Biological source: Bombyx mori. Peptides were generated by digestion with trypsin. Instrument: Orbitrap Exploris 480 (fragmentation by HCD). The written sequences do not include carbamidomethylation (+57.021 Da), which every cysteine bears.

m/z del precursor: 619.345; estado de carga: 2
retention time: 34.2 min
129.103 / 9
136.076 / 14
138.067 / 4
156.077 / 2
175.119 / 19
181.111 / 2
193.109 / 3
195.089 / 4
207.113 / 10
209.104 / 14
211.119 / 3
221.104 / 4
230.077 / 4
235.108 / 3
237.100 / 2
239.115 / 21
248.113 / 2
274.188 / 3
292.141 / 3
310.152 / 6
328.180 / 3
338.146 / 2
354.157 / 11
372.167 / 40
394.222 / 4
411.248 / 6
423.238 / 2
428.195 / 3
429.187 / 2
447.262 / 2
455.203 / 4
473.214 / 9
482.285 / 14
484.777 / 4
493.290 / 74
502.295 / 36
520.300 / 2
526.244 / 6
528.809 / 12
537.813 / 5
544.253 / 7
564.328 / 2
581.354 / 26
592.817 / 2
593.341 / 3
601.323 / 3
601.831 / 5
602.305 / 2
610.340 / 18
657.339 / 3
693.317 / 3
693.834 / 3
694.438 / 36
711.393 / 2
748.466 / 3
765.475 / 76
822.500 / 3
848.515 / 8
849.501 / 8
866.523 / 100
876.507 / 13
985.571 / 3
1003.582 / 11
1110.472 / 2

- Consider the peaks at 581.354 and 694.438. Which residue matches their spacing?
  A gap of 113.084 fits leucine or isoleucine (L/I), residue mass 113.084.

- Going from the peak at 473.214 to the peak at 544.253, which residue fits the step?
  The step is 71.039; alanine (A) has residue mass 71.037 and matches it.

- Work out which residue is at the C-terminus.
  Arginine, symbol R.

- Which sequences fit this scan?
  1) YAHTAIVAHVR, probability 99%

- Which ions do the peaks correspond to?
  175.119 y_1
274.188 y_2
411.248 y_3
482.285 y_4
581.354 y_5
694.438 y_6
765.475 y_7
866.523 y_8
1003.582 y_9
502.295 y_9^2
537.813 y_10^2
235.108 b_2
372.167 b_3
473.214 b_4
544.253 b_5
657.339 b_6
394.222 y_3-NH3
564.328 y_5-NH3
848.515 y_8-H2O
849.501 y_8-NH3
985.571 y_9-H2O
493.290 y_9-H2O^2
528.809 y_10-H2O^2
354.157 b_3-H2O
455.203 b_4-H2O
526.244 b_5-H2O
207.113 a_2
610.340 parent-H2O^2
181.111 int(AH-CO)
209.104 int(AH)
211.119 int(HT-CO)
221.104 int(HT-H2O)
239.115 int(HT)
292.141 int(AHT-H2O)
310.152 int(AHT)
423.238 int(HTAI)
136.076 Y immonium